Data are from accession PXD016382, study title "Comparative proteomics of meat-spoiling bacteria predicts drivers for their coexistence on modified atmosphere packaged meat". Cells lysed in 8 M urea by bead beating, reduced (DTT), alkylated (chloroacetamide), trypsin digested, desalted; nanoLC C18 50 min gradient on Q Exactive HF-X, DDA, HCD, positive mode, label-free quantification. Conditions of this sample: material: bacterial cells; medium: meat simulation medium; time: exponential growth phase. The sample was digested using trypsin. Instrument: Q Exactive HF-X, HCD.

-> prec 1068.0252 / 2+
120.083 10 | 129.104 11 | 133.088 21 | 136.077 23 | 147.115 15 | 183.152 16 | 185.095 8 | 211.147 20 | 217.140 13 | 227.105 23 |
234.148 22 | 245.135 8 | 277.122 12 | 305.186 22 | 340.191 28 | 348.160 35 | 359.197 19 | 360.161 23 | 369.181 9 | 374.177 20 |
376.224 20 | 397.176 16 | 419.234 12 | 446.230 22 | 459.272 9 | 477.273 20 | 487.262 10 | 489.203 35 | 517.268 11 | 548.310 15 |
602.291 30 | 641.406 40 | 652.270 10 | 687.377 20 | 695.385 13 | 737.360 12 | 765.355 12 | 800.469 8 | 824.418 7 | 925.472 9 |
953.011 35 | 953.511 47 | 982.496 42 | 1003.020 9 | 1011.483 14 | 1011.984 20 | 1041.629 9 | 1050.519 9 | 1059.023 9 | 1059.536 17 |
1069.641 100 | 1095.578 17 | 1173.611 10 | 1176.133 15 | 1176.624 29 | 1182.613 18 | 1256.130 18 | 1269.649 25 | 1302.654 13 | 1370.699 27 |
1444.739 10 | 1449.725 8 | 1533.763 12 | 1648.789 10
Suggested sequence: LPEFDYTSSLGTEFATAASK (99%)
Modifications: none
Molecular formula: C96H143N21O34
Mass error: +11.8 ppm
Share of listed intensity explained: 55%
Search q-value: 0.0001
Protein match: Foldase protein PrsA (prsA, A0AAW9K2S6)
Residues: 186-205
Organism: Carnobacterium maltaromaticum
Neutral mass: 2134.036 Da
Order not shown by the fragments: none
Fragment annotation: 147.115 [y1+]; 234.148 [y2+]; 305.186 [y3+]; 376.224 [y4+]; 477.273 [y5+]; 548.310 [y6+]; 695.385 [y7+]; 824.418 [y8+]; 925.472 [y9+]; 982.496 [y10+]; 1095.578 [y11+]; 1182.613 [y12+]; 1269.649 [y13+]; 1370.699 [y14+]; 1533.763 [y15+]; 1648.789 [y16+]; 1011.483 [y19++]; 211.147 [b2+]; 340.191 [b3+]; 487.262 [b4+]; 602.291 [b5+]; 765.355 [b6+]; 129.104 [y1-H2O+]; 359.197 [y4-NH3+]; 183.152 [a2+]; 737.360 [a6+]; 1059.023 [parent-H2O++]; 227.105 [int(PE)]; 277.122 [int(EF)]; 348.160 [int(EFA)]; 374.177 [int(PEF)]; 489.203 [int(PEFD)]; 652.270 [int(PEFDY)]; 120.083 [imm(F)]; 136.077 [imm(Y)]; 1011.984 [y19++ isotope]